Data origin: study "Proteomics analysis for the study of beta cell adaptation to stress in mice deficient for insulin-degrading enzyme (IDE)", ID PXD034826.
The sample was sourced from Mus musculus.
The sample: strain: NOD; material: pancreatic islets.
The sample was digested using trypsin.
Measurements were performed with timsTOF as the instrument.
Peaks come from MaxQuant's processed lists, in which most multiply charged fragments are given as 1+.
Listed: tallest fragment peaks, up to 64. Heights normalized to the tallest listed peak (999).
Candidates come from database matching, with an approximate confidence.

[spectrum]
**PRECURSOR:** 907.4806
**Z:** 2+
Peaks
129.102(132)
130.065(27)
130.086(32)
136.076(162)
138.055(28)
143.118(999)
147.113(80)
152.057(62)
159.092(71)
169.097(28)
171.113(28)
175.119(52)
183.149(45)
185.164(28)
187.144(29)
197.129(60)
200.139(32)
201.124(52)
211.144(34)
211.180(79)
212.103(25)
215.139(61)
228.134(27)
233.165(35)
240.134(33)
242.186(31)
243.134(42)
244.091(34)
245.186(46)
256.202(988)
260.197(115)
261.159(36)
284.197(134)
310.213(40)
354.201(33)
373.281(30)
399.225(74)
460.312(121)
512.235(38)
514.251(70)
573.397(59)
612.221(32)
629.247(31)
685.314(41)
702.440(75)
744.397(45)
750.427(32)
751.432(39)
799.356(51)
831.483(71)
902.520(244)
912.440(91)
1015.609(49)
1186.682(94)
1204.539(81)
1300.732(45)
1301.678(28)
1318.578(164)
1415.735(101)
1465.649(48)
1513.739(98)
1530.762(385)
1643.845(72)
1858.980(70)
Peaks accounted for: {"y1": 147.113, "y2": 260.197, "y3": 373.281, "y4": 460.312, "y5": 573.397, "y6": 702.440, "y7": 831.483, "y8": 902.520, "y9": 1015.609, "y11": 1186.682, "y13": 1415.735, "y14": 1530.762, "y15": 1643.845, "b1": 171.113, "b2": 284.197, "b3": 399.225, "b4": 514.251, "b6": 685.314, "b7": 799.356, "b8": 912.440, "y1-H2O": 129.102, "y1-NH3": 130.086, "y2-H2O": 242.186, "y14-NH3": 1513.739, "a1": 143.118, "a2": 256.202, "NI-CO internal": 200.139, "LS internal": 201.124, "EL-CO internal": 215.139, "NI internal": 228.134, "EL internal": 243.134}
Ranked matches:
- (+57.02)-LLDDNGNIAEELSILK (confidence 0.80)
Precursor neutral mass: 1812.947 Da